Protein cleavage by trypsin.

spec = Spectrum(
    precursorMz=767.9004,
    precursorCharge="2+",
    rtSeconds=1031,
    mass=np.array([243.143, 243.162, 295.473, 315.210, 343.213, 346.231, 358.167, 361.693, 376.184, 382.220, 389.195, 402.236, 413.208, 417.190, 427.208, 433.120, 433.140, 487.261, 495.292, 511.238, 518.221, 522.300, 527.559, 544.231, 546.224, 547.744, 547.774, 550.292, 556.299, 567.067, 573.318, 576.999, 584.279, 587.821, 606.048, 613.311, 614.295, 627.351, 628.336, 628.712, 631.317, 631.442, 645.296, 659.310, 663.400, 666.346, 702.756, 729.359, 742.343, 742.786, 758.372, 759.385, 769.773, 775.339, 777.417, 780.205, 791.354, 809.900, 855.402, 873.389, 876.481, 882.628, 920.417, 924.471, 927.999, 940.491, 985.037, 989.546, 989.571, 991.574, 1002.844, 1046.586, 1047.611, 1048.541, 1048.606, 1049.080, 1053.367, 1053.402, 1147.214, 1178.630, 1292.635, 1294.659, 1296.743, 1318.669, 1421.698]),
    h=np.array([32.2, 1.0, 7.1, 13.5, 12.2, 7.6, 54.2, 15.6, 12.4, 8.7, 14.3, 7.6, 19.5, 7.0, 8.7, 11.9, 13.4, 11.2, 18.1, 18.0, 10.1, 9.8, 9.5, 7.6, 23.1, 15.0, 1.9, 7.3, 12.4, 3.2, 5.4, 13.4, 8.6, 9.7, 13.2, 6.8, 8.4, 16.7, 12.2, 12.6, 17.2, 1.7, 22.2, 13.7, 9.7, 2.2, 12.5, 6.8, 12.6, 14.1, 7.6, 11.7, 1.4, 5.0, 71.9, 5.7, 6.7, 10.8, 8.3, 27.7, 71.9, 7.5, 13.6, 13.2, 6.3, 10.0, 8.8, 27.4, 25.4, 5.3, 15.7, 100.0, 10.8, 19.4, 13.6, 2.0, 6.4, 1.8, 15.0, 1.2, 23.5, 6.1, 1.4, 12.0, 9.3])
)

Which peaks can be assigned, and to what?
y_4 402.236
y_7 +DLF 777.417
y_8 +V 876.481
y_9 +L 989.571
y_9^2 495.292
y_10 +G 1046.586
y_12 +DM 1292.635
y_13 +E 1421.698
b_3 +LED 358.167
b_5 +MG 546.224
b_6 +L 659.310
b_7 +V 758.372
b_8 +D 873.389
b_8-18 855.402
a_6 631.317
parent-17^2 759.385
internal DLF 376.184
internal EDMG 433.140

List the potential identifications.
LEDMGLVDLFSPAK 0.99